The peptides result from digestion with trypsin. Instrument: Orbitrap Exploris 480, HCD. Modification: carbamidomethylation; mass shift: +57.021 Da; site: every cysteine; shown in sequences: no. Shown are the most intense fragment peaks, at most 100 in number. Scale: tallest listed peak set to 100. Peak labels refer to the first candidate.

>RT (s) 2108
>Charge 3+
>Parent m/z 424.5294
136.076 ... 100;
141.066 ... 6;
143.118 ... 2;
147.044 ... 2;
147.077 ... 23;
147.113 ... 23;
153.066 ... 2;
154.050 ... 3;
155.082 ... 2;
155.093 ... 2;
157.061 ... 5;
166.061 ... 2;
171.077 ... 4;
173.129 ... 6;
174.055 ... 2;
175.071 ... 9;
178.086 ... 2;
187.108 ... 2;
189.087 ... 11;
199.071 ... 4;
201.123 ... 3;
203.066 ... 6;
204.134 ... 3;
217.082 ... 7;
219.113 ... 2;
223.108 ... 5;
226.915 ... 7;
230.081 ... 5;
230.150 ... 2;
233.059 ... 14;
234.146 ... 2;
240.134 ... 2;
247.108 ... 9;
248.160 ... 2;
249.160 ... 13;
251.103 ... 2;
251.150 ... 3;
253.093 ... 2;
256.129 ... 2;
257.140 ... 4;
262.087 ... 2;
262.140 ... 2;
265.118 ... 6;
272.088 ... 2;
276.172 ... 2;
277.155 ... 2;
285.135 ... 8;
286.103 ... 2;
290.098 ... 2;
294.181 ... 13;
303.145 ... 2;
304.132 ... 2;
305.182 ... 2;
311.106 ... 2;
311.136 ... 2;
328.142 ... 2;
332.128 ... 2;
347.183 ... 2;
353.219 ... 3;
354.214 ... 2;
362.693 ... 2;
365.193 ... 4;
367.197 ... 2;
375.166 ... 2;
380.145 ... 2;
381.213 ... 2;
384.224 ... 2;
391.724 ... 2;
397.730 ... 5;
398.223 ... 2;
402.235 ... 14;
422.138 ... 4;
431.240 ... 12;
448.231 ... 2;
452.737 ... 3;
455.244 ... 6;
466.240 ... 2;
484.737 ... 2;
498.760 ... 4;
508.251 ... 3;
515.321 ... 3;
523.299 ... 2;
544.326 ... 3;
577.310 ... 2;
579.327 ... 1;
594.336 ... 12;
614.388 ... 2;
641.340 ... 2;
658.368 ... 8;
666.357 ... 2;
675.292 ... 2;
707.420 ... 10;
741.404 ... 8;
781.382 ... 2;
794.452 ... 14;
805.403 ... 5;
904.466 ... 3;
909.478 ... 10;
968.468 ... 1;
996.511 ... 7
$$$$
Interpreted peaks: 147.11 y1 +K | 294.18 y2 +F | 431.24 y3 +H | 544.33 y4 +L | 658.37 y5 +N | 805.40 y6 +M(+15.99) | 968.47 y7 +Y | 484.74 y7 2+ | 189.09 b2 +ST | 276.17 y2-H2O | 277.16 y2-NH3 | 641.34 y5-NH3 | 741.40 y6-CH4SO | 904.47 y7-CH4SO | 452.74 y7-CH4SO 2+ | 171.08 b2-H2O | 286.10 b3-H2O | 365.19 internal-NLH | 380.15 internal-TDY | 136.08 immonium Y
What it could be:
  STDYM(+15.99)NLHFK 0.99
Molecular formula: C56H82N14O18S; Theoretical neutral mass: 1270.5652 Da; Mass error: +0.9 ppm; Share of listed intensity explained: 39%; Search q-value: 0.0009; Measured neutral mass: 1270.566 Da